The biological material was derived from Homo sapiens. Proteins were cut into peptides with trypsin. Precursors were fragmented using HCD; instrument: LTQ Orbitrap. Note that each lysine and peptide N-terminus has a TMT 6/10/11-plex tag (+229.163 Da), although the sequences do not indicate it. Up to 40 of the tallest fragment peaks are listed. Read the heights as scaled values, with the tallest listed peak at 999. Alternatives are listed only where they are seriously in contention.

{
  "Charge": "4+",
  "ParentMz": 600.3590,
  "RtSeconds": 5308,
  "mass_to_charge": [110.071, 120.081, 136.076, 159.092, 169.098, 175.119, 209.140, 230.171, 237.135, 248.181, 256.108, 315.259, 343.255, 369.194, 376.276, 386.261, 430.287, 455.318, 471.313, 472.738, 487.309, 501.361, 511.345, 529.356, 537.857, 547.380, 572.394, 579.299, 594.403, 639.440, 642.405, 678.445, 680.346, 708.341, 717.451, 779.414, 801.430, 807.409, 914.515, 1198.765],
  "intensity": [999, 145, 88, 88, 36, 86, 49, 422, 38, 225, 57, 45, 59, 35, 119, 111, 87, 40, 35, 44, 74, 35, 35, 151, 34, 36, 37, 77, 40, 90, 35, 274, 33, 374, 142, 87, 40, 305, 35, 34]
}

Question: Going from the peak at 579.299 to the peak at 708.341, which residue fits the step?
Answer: Between the peaks lies a gap of 129.042, matching glutamate (E), for which the residue mass is 129.043.

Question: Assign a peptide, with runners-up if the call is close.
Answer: GYEEVHVPALKPKPF
Est. probability: 99%
Not ruled out: none in contention

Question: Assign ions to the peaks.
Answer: 110.071 H immonium | 120.081 F immonium | 136.076 Y immonium | 169.098 PA internal | 209.140 VH-CO internal | 230.171 cleaved tag | 237.135 VH internal | 455.318 KP internal | 472.738 b6^2+ | 537.857 y5^2+ | 579.299 b3 | 594.403 y6^2+ | 639.440 PALK internal | 678.445 y8^2+ | 680.346 a4 | 708.341 b4 | 717.451 y4 | 779.414 a5 | 807.409 b5

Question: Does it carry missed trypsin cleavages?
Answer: Missed sites: 0.

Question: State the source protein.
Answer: U5 small nuclear ribonucleoprotein 200 kDa helicase (SNRNP200, O75643), residues 441 to 455.